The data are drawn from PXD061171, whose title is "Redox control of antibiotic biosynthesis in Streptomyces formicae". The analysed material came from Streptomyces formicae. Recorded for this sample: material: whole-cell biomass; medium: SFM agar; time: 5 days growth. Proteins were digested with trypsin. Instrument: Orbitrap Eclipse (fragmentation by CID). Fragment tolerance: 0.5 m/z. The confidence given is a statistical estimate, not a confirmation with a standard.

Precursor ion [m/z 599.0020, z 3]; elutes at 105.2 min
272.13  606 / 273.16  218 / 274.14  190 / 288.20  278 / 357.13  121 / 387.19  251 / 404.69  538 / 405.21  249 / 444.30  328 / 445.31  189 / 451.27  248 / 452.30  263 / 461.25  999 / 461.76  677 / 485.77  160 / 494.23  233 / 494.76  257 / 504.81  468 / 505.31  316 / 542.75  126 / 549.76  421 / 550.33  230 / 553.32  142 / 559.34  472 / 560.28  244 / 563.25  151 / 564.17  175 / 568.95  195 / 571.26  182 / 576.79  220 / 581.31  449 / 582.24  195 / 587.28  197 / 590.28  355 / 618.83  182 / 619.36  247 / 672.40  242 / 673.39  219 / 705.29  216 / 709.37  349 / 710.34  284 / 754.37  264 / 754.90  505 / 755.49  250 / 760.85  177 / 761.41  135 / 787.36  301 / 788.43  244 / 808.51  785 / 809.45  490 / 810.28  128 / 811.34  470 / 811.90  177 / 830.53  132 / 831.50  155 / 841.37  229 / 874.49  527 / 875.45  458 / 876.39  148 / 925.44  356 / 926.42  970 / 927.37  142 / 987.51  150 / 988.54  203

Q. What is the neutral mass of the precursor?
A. The calculation (m/z − 1.00728) × 3 returns 1793.984 Da.

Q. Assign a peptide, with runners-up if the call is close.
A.
- (+304.21)-AFDAVLSDLDGVIR, probability 99%

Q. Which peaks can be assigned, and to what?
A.
* 288.20 = y2
* 387.19 = y3
* 444.30 = y4
* 494.76 = y9(2+)
* 504.81 = b7(2+)
* 553.32 = b8-18(2+)
* 559.34 = y5
* 618.83 = b9(2+)
* 672.40 = y6
* 709.37 = b4
* 754.90 = b12(2+)
* 787.36 = y7
* 808.51 = b5
* 809.45 = b5 isotope
* 811.34 = b13(2+)
* 874.49 = y8
* 987.51 = y9

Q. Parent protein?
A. Hydrolase (KY5_5388, A0A291QFW5), residues 7 to 20.

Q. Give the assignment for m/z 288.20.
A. The peak at m/z 288.20 comes from y2, that is, the last 2 residues (IR), charge 1+.

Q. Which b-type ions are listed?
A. b4, b5, b7, b9, b12 and b13.